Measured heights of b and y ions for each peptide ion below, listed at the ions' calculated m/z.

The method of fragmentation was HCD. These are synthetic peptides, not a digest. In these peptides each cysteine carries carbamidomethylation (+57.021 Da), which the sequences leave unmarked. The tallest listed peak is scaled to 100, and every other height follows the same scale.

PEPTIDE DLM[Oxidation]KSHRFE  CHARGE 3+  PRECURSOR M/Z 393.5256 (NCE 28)
[148.060,6] y1
[229.118,10] b2
[294.648,6] y4 2+
[295.129,4] y2
[338.164,7] y5 2+
[376.154,1] b3
[402.212,22] y6 2+
[442.724,3] b7 2+
[451.230,13] y3
[475.729,100] y7 2+
[516.258,2] b8 2+
[532.271,19] y8 2+
[588.289,20] y4
[675.321,34] y5
[803.416,5] y6

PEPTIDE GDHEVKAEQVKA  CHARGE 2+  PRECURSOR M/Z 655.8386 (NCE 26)
[218.150,54] y2
[310.115,20] b3
[439.157,29] b4
[538.226,31] b5
[547.267,30] b10 2+
[569.814,100] y10 2+
[611.315,85] b11 2+
[773.452,25] y7
[872.520,30] y8
[1001.563,26] y9
[1093.527,78] b10

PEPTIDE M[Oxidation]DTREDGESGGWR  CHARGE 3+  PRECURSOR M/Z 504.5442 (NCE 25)
[175.119,4] y1
[238.124,6] y4 2+
[260.613,1] b4 2+
[263.070,12] b2
[281.640,31] y5 2+
[325.134,2] b5 2+
[361.198,5] y2
[382.648,11] b6 2+
[411.158,13] b7 2+
[418.220,22] y3
[475.241,67] y4
[475.680,37] b8 2+
[519.196,16] b9 2+
[562.273,100] y5
[574.758,10] y10 2+
[625.281,38] y11 2+
[649.261,2] b5
[682.795,33] y12 2+
[691.316,9] y6
[748.337,15] y7
[764.288,7] b6
[821.309,13] b7
[950.352,20] b8

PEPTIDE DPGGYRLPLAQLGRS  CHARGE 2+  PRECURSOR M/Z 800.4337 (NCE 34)
[106.050,1] y1
[213.087,1] b2
[262.151,1] y2
[270.108,1] b3
[319.172,1] y3
[327.130,1] b4
[432.257,1] y4
[485.261,1] b9 2+
[560.315,1] y5
[631.352,1] y6
[646.294,1] b6
[694.394,1] y13 2+
[742.920,100] y14 2+
[747.912,1] b14 2+
[841.489,6] y8
[954.573,3] y9
[1040.552,1] b10
[1168.611,1] b11

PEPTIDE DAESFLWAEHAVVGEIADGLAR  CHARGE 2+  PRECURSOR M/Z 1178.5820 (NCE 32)
[175.119,17] y1
[316.114,17] b3
[403.146,17] b4
[416.262,100] y4
[550.214,32] b5
[602.326,18] y6
[663.298,29] b6
[715.410,15] y7
[844.452,9] y8
[847.436,12] y16 2+
[849.378,17] b7
[901.474,49] y9
[920.415,14] b8
[1000.542,46] y10
[1021.029,13] y19 2+
[1099.611,42] y11
[1170.648,60] y12
[1186.516,11] b10
[1307.707,42] y13
[1356.622,17] b12
[1436.749,31] y14
[1455.690,15] b13
[1507.786,53] y15
[1693.866,28] y16

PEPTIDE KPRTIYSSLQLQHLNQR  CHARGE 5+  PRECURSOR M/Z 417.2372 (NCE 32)
[175.119,19] y1
[226.155,2] b2
[298.698,3] b5 2+
[303.178,9] y2
[334.185,40] y5 2+
[380.229,9] b6 2+
[398.215,6] y6 2+
[417.220,100] y3
[423.745,13] b7 2+
[454.757,25] y7 2+
[467.261,39] b8 2+
[518.786,8] y8 2+
[523.803,7] b9 2+
[530.305,56] y4
[575.328,4] y9 2+
[587.833,2] b10 2+
[596.388,5] b5
[667.363,52] y5
[759.451,5] b6
[795.422,13] y6
[846.483,4] b7
[933.515,6] b8
[1046.599,1] b9

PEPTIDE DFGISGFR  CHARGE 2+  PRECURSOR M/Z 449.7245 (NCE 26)
[175.119,4] y1
[263.103,19] b2
[320.124,30] b3
[322.187,1] y2
[379.209,10] y3
[392.211,1] y7 2+
[433.208,2] b4
[466.241,60] y4
[579.325,14] y5
[636.346,100] y6
[783.415,2] y7

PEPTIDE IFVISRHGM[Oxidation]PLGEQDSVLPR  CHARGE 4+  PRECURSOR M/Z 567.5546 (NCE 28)
[175.119,15] y1
[261.160,21] b2
[272.172,36] y2
[286.182,8] y5 2+
[385.256,100] y3
[484.324,52] y4
[485.259,13] b13 3+
[529.284,23] b9 2+
[571.356,41] y5
[634.353,35] b11 2+
[662.863,20] b12 2+
[686.383,43] y6
[727.385,82] b13 2+
[791.414,15] b14 2+
[848.927,26] b15 2+
[892.443,18] b16 2+

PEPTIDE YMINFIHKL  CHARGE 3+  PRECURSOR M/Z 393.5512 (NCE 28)
[132.102,23] y1
[199.132,2] y3 2+
[255.674,2] y4 2+
[260.197,35] y2
[295.111,22] b2
[329.208,3] y5 2+
[386.229,20] y6 2+
[397.256,87] y3
[408.195,5] b3
[442.771,32] y7 2+
[508.292,19] y8 2+
[510.340,27] y4
[522.238,7] b4
[657.408,37] y5
[669.307,5] b5
[771.451,100] y6
[884.535,16] y7

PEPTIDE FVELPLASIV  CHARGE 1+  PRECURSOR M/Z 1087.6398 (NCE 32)
[231.170,3] y2
[247.144,55] b2
[376.187,100] b3
[489.271,21] b4
[586.324,17] b5
[599.376,54] y6
[699.408,4] b6
[712.460,4] y7
[770.445,12] b7
[857.477,6] b8

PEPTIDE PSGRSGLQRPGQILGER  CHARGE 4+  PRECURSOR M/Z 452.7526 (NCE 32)
[175.119,11] y1
[181.095,1] y3 2+
[185.092,1] b2
[199.611,1] b4 2+
[237.637,1] y4 2+
[242.114,1] b3
[294.179,1] y5 2+
[304.162,1] y2
[328.180,1] b7 2+
[361.183,10] y3
[398.215,1] b4
[407.886,3] b12 3+
[435.246,1] y8 2+
[445.581,1] b13 3+
[470.260,1] b9 2+
[474.267,9] y4
[513.296,1] y9 2+
[541.973,12] y15 3+
[545.297,1] b16 3+
[547.297,2] b11 2+
[570.983,100] y16 3+
[577.325,2] y10 2+
[587.351,3] y5
[611.326,10] b12 2+
[633.867,1] y11 2+
[655.352,1] b7
[662.378,3] y12 2+
[667.868,2] b13 2+
[705.894,5] y13 2+
[715.410,1] y6
[752.921,1] b15 2+
[772.431,1] y7
[869.484,3] y8